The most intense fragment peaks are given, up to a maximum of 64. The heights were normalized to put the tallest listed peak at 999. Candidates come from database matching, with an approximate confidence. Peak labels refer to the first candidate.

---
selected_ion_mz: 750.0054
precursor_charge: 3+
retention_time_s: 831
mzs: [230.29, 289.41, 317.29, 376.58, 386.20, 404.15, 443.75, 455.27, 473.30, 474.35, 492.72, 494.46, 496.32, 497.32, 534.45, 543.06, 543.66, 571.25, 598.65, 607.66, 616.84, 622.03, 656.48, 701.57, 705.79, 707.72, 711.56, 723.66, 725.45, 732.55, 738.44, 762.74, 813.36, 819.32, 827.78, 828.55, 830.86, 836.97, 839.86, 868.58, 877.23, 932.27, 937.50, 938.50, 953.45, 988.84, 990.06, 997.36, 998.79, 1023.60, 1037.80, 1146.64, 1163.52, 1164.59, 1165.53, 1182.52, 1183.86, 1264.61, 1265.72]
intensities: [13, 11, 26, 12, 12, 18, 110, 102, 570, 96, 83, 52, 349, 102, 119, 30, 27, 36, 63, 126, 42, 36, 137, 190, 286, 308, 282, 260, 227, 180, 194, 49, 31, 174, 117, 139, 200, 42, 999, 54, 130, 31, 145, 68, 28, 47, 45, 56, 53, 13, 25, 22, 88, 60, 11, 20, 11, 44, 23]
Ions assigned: y4 at 496.32, y6 at 725.45, y8 at 937.50, y10 at 1163.52, y11 at 1264.61, y14++ at 839.86, b1 at 317.29, b3 at 571.25, b6++ at 492.72, b8 at 1182.52, b9++ at 656.48, b12++ at 819.32, b13++ at 877.23, y10-NH3 at 1146.64, b3-H3PO4 at 473.30, b6-H3PO4++ at 443.75, b7-H3PO4++ at 494.46, b8-H3PO4++ at 543.06, b9-H3PO4++ at 607.66, b13-H3PO4++ at 827.78, b15-H3PO4++ at 932.27, b16-H3PO4++ at 988.84, b3-H3PO4 iso1 at 474.35, y4 iso1 at 497.32, y8 iso1 at 938.50, y11 iso1 at 1265.72
Candidate peptides:
- [+229.1629]-SSS[+79.9663]PC[+57.0215]RTPEPDNDAHLR [95%]
Modified residues: a TMT 6/10/11-plex tag on the N-terminus, phosphorylation on S3 and carbamidomethylation on C5
Molecular formula: C85[13C]4H144N28[15N]O35PS
Mass error: +0.1 ppm
Cleavages seen: 9 of 16
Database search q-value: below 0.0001
Protein match: Ubiquitin carboxyl-terminal hydrolase 20 (USP20, Q9Y2K6)
Protein positions: 371-387

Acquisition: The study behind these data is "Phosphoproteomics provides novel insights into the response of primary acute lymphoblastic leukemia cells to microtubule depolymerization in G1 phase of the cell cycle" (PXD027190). Organism: Homo sapiens. Experimental condition: strain: ALL-5 primary acute lymphoblastic leukemia cells; material: cells (G1 phase, elutriated); health: acute lymphoblastic leukemia; medium: Iscove's Modified Dulbecco's Medium with supplements; extract: phosphopeptide enriched (TiO2 and Fe-NTA). The protease used was trypsin. Tandem mass spectra were obtained on Orbitrap Fusion Lumos. Fragments were measured at unit resolution, so match them within 0.5 m/z.